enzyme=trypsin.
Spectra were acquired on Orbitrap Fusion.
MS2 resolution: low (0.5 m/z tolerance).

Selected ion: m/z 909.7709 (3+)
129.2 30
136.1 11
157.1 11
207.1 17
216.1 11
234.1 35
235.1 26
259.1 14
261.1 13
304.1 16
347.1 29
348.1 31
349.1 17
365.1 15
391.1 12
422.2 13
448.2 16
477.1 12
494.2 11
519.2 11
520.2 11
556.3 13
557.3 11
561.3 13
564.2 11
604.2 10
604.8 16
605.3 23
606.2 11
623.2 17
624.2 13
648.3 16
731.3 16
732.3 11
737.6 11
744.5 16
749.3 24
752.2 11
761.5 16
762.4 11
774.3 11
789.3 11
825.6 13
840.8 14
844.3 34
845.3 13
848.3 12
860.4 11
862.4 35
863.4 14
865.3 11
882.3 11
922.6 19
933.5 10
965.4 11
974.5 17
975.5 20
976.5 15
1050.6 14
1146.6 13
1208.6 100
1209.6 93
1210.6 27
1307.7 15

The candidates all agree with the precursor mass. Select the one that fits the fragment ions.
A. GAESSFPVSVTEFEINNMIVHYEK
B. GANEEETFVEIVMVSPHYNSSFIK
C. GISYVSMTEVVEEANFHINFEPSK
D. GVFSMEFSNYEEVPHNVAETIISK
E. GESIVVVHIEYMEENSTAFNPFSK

D. Matches (b and y ions) = 4 for A, 4 for B, 3 for C, 15 for D and 2 for E.

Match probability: 99%
Fragment annotation: Y immonium 136.1 | b2 157.1 | y2 234.1 | b3 304.1 | y3 347.1 | b4 391.1 | a5 494.2 | y10++ 556.3 | y5 561.3 | y11++ 604.8 | a6 623.2 | y7 761.5 | y8 860.4 | y15++ 865.3 | y17++ 965.4 | y9 974.5 | y11 1208.6 | y11 isotope 1209.6 | y12 1307.7